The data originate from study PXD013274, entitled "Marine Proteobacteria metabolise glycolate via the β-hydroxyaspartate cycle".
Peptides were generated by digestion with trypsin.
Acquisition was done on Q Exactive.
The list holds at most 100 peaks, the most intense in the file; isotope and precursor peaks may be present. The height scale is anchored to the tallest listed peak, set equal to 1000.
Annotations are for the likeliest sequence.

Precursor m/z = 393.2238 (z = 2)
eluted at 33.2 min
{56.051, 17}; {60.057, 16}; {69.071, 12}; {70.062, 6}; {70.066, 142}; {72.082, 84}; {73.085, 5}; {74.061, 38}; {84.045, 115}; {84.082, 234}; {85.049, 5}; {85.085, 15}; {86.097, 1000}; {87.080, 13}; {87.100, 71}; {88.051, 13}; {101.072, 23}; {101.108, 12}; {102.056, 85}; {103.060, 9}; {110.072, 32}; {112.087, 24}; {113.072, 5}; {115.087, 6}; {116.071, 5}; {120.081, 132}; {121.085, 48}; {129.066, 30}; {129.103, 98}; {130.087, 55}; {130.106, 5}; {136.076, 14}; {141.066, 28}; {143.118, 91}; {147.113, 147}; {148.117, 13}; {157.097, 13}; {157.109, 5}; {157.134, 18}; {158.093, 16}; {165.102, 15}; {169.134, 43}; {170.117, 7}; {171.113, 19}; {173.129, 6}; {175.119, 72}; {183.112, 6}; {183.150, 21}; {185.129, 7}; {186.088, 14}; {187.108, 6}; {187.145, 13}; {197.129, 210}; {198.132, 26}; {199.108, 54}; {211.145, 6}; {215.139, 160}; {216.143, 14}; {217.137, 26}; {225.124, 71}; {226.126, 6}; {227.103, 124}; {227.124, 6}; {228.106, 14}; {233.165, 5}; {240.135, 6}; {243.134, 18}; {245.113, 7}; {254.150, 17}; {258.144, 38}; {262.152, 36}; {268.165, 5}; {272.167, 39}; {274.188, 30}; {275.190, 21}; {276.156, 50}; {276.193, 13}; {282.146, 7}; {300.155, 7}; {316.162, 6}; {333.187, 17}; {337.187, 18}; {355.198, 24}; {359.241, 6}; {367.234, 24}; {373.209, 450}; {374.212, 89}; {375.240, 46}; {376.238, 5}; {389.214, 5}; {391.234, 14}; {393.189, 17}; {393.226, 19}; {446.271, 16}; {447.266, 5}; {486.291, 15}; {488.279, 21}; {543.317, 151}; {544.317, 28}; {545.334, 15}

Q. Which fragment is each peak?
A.
mz,ion
147.113,y1
276.156,y2
373.209,y3
486.291,y4
543.317,y5
243.134,b2
300.155,b3
129.103,y1-H2O
130.087,y1-NH3
258.144,y2-H2O
355.198,y3-H2O
225.124,b2-H2O
282.146,b3-H2O
102.056,a1
215.139,a2
393.226,parent++
143.118,internal-LG-CO
171.113,internal-LG
183.150,internal-LP-CO
199.108,internal-PE-CO
211.145,internal-LP
227.103,internal-PE
268.165,internal-GLP
70.066,immonium P
84.045,immonium E-H2O
84.082,immonium K-NH3
86.097,immonium L/I
101.108,immonium K
85.049,immonium E-H2O M+1
85.085,immonium K-NH3 M+1
87.100,immonium L/I M+1
103.060,a1 M+1
130.106,y1-H2O M+1
148.117,y1 M+1
216.143,a2 M+1
226.126,b2-H2O M+1
228.106,internal-PE M+1
374.212,y3 M+1
544.317,y5 M+1

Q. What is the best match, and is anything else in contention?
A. ELGLPEK
Probability: 99%
Other contenders: none

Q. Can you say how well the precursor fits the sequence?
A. Theoretical m/z = 393.2238, thus error = 0.0 ppm.

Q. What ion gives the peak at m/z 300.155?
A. What appears at m/z 300.155 is b3, namely the first 3 residues (ELG), charge 1+.

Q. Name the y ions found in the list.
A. y1, y2, y3, y4 and y5.